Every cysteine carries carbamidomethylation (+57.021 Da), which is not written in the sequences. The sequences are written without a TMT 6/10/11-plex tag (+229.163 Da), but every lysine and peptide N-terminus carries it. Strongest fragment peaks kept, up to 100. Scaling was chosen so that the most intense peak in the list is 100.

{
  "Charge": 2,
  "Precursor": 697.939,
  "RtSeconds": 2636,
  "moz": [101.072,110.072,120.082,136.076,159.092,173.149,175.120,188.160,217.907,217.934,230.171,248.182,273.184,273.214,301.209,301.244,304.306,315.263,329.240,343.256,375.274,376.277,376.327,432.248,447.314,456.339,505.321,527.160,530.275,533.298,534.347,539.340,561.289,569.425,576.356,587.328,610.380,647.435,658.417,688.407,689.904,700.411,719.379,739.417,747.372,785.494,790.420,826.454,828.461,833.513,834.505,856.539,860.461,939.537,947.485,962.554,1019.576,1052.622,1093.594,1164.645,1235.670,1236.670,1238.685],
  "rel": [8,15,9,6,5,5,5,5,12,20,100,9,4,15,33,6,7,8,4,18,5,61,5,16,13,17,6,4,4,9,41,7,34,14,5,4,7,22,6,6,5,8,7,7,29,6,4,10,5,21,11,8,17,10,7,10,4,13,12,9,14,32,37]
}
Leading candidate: ILISEAYK, probability 0.99
Modifications: only the fixed ones
Explained intensity: 34%
Organism: Rattus norvegicus
Measured neutral mass: 1393.863 Da
Fragment ions: {"376.28": "y1+", "539.34": "y2+", "610.38": "y3+", "739.42": "y4+", "826.45": "y5+", "939.54": "y6+", "1052.62": "y7+", "343.26": "b1+", "456.34": "b2+", "569.43": "b3+", "785.49": "b5+", "856.54": "b6+", "315.26": "a1+", "136.08": "imm Y", "230.17": "cleaved tag"}
Likely interfering peptide: AMEWISAK, 2+, precursor 697.40. Ions: b2+ 432.25, y2+ 447.31, y3+ 534.35, b3+ 561.29, y4+ 647.44, b4+ 747.37, y5+ 833.51, b5+ 860.46, b6+ 947.49, y6+ 962.55, y7+ 1093.59

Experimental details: Organism: Rattus norvegicus. Sample details: material: adenohypophysis; multiplexed conditions: negative control and GnRH (gonadorelin) treated. Proteins were cut into peptides with trypsin. Instrument and fragmentation method: Q Exactive HF, HCD.